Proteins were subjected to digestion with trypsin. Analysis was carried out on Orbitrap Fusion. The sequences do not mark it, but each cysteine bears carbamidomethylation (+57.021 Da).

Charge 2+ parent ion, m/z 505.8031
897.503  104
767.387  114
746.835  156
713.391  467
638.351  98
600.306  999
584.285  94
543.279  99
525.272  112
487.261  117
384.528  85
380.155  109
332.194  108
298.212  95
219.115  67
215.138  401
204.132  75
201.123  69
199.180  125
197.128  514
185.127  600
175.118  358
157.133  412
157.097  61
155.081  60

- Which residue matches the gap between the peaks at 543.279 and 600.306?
  A difference of 57.027 is observed; it matches glycine (G), residue mass 57.021.

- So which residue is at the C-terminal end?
  Lysine, symbol K.

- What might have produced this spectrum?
  IALIGPNGAGK
Confidence in the match: 0.95
Other possibilities: -

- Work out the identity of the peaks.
  155.081 int GP
157.133 a2
185.127 b2
204.132 y2
298.212 b3
332.194 y4
543.279 y6
600.306 y7
713.391 y8
897.503 y10

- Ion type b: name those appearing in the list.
  b2 and b3.